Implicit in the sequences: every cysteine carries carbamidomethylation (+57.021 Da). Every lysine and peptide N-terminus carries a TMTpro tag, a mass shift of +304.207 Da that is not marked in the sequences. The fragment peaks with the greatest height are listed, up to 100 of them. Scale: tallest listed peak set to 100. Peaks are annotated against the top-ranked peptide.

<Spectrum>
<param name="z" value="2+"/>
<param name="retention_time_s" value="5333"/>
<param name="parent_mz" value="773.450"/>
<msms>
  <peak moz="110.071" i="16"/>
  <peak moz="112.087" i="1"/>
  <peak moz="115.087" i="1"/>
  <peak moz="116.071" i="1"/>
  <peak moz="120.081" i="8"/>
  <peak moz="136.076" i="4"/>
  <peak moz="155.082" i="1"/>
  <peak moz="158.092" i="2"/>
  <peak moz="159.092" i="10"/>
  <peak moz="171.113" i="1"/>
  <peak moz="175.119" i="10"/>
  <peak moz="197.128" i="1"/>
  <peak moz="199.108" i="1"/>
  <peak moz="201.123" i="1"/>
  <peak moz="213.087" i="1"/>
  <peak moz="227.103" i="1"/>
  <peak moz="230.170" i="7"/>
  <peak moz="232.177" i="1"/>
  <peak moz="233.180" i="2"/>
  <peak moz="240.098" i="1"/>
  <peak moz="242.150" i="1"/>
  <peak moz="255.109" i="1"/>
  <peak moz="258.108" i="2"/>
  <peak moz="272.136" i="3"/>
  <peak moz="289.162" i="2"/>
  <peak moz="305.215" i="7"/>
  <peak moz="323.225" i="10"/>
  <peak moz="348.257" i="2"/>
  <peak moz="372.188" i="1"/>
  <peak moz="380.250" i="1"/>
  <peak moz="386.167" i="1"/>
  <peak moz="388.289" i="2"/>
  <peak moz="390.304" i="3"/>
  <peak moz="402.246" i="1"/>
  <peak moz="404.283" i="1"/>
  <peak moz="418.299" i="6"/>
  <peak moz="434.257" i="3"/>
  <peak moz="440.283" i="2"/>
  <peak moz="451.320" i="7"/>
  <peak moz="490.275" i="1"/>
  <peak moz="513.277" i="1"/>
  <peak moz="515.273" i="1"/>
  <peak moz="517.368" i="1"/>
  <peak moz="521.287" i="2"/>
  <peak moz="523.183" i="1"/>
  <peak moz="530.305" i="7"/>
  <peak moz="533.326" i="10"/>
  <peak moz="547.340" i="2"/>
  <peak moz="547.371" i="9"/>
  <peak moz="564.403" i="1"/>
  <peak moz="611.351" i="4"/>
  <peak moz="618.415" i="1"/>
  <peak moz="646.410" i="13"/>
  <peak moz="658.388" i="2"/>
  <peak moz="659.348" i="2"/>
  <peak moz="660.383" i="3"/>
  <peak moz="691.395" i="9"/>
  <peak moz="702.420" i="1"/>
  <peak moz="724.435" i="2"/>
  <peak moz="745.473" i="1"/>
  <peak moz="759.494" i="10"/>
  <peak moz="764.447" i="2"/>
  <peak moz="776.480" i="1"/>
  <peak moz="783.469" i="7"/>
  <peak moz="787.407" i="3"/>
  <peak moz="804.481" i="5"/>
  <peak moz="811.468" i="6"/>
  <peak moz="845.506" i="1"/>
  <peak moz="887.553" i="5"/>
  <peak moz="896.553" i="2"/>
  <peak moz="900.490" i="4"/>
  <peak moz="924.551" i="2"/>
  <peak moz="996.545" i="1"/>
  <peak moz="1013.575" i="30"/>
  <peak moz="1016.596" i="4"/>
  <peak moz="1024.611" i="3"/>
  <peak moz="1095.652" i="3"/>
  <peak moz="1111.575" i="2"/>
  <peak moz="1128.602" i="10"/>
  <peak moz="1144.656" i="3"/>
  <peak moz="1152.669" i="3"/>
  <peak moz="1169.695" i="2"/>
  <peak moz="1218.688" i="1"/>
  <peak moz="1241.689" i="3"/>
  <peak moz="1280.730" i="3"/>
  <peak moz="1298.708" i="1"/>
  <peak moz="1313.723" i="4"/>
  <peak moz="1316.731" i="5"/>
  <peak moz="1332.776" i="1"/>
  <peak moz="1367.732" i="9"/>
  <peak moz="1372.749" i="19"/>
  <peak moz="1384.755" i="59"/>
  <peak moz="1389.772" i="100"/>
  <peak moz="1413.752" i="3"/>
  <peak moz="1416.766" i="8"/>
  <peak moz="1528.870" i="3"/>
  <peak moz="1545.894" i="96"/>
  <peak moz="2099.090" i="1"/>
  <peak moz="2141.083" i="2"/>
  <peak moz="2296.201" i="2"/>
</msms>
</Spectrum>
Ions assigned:
- 175.12: y1
- 289.16: y2
- 402.25: y3
- 530.31: y4
- 659.35: y5
- 787.41: y6
- 900.49: y7
- 1013.58: y8
- 1128.60: y9
- 418.30: b1
- 533.33: b2
- 646.41: b3
- 759.49: b4
- 887.55: b5
- 1016.60: b6
- 1144.66: b7
- 158.09: y1-NH3
- 272.14: y2-NH3
- 513.28: y4-NH3
- 996.55: y8-NH3
- 1111.58: y9-NH3
- 390.30: a1
- 618.42: a3
- 764.45: p-H2O++
- 1545.89: p
- 386.17: int(QEQ)
- 112.09: immonium R-NH3
- 305.22: intact tag
Proposed peptide: LDLLQEQLNR [firm, 99%]
Modifications: only the fixed ones; Formula: C61[13C]7H117N17[15N]2O21; Calculated mass: 1544.8847 Da; Bonds covered: 9 of 9; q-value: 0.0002; Protein match: Voltage-gated inwardly rectifying potassium channel KCNH7 (Kcnh7, O54852); Order not fixed by the main ion series: none

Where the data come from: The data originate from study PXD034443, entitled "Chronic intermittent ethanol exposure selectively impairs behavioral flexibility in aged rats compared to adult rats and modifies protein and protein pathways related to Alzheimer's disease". The specimen is from Rattus norvegicus. The sample: material: hippocampus; time: young adult (8 weeks old at start); tmt mix: ethanol gavage and water gavage rats; fraction: 6. Digested with trypsin. Instrument | Q Exactive HF.